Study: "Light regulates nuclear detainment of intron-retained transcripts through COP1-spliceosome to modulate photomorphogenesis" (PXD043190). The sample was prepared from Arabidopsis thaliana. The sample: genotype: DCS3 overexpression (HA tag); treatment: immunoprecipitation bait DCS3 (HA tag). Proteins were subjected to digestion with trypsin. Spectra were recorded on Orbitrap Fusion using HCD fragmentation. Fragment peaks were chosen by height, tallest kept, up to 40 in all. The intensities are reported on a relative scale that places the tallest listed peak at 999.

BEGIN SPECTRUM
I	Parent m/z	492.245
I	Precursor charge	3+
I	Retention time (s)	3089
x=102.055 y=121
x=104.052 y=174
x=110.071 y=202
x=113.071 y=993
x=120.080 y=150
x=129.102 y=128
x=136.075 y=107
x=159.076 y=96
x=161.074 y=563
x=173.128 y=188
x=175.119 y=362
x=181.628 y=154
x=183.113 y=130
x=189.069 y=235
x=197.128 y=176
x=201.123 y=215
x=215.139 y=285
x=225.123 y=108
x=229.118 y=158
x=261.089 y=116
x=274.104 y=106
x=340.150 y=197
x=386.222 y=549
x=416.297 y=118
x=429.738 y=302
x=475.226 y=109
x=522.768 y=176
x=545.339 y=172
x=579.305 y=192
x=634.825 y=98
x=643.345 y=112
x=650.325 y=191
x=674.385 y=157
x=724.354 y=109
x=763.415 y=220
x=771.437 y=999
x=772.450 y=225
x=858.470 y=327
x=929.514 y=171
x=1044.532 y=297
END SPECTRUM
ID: GMELDASPEELRK (prob. 99%)
Mods: none | Intensity explained: 58% | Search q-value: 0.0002 | Residues the ladder does not order: G1-M2, L11-K13
Ions assigned:
416.30 y3+
545.34 y4+
674.39 y5+
771.44 y6+
386.22 y6++
858.47 y7+
429.74 y7++
929.51 y8+
1044.53 y9+
522.77 y9++
579.31 y10++
189.07 b2+
129.10 y1-H2O+
634.83 y11-H2O++
161.07 a2+
159.08 int(AS)
201.12 int(LD-CO)
229.12 int(LD)
261.09 int(ME)
274.10 int(DAS)
102.06 immonium E
104.05 immonium M